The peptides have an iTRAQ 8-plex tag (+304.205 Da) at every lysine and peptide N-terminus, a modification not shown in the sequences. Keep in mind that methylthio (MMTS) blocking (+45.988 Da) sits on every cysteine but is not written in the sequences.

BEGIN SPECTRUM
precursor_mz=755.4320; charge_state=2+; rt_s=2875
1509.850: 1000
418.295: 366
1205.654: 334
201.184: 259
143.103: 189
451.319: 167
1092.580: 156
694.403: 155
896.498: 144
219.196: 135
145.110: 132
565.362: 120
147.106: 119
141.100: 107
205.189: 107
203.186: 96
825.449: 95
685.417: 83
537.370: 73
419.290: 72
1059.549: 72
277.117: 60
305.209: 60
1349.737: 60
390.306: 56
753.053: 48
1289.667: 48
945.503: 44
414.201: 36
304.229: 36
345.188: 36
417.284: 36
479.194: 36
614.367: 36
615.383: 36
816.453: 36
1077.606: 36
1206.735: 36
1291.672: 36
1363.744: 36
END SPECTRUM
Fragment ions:
1509.850 precursor
418.295 b(1)
451.319 y(1)
1092.580 y(6)
694.403 b(3)
896.498 b(5)
565.362 b(2)
825.449 b(4)
685.417 y(3)
537.370 a(2)
1059.549 b(6)
390.306 a(1)
945.503 y(5)
479.194 int. FEMA
816.453 y(4)
Best hit: LFEMAYK
Conf.: firm, 99%
Mods: only the fixed ones; Molecular formula: C57[13C]14H112N14[15N]2O17S; Precursor mass error: -1.9 ppm; Bonds covered: 6 of 6; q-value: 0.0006; Order taken from the database: none

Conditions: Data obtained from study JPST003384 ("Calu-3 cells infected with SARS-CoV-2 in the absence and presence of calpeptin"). Biological source: Homo sapiens. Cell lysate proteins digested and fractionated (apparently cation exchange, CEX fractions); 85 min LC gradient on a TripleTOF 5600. The digest was prepared with trypsin. These spectra were measured on TripleTOF 5600.